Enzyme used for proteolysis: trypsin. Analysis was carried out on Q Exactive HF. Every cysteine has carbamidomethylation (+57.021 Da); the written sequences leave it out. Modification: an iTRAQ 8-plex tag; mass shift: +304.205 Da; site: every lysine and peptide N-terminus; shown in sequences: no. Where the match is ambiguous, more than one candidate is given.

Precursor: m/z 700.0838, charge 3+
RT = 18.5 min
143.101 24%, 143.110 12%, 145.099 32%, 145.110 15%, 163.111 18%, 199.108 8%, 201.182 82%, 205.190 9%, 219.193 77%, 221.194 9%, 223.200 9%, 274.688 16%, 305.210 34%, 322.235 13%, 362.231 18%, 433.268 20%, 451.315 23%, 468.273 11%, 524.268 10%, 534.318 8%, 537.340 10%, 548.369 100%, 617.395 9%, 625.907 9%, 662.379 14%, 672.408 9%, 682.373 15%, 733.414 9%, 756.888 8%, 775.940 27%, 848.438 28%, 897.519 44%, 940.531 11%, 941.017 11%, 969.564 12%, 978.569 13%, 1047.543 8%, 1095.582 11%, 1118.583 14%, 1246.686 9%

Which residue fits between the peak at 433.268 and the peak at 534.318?
Between the peaks lies a gap of 101.050, matching threonine (T), for which the residue mass is 101.048.

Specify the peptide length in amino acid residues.
The peptide has 12 residues.

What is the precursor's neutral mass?
Neutral mass: 2097.230 Da; formula: (m/z − 1.00728) × 3.

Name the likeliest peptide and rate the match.
GATQADQAAKPK
Confidence in the match: 99%

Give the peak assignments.
451.32  y1+ +K
548.37  y2+ +P
274.69  y2++
625.91  y6++
362.23  b1+ +G
433.27  b2+ +A
534.32  b3+ +T
662.38  b4+ +Q
733.41  b5+ +A
848.44  b6+ +D
1047.54  b8+ +QA
1118.58  b9+ +A
775.94  b10++ +K
617.40  y6-NH3++
305.21  whole tag

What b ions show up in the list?
b1, b2, b3, b4, b5, b6, b8, b9 and b10.